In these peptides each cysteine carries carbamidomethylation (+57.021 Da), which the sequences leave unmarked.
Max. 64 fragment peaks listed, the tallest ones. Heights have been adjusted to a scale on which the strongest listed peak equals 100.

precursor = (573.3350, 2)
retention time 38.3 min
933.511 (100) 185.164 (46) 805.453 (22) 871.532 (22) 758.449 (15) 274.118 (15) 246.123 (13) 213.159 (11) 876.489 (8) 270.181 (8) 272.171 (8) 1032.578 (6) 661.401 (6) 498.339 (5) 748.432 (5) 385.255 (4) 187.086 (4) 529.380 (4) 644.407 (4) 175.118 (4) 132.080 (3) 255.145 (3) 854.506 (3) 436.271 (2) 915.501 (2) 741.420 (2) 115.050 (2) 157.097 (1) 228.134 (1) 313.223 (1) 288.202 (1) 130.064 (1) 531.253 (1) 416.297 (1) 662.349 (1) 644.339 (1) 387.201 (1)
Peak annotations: int. VG at 157.097, y1 at 175.118, a2 at 185.164, b2 at 213.159, int. VGA at 228.134, y2-NH3 at 255.145, b3 at 270.181, y2 at 272.171, y3 at 385.255, y4 at 498.339, y5 at 661.401, y6 at 748.432, y7 at 805.453, y8 at 876.489, y9-H2O at 915.501, y9 at 933.511, y10 at 1032.578
Peptide: LVGAGSYLLPR, 0.99
Modified residues: none | Precursor mass error: -4.4 ppm | Bond coverage: 10 of 10 | Source protein: GldM (gldM, A5FIT0) | Protein positions: 494-504
Probably co-isolated: SWLNDLKLR (2+, m/z 572.83): b2 at 274.118, y2 at 288.202, b3 at 387.201, y3 at 416.297, y4 at 529.380, y5 at 644.407, y6 at 758.449, y7 at 871.532

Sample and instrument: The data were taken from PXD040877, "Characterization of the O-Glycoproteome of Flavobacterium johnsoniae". The specimen is from Flavobacterium johnsoniae UW101. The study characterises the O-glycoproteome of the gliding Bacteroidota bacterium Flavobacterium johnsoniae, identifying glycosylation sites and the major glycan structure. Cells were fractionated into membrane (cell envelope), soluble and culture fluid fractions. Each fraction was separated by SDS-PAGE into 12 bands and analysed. The sample: strain: UW101; extract: SDS-PAGE gel bands, trypsin digest. The protease used was trypsin. MS used: Orbitrap Fusion Lumos.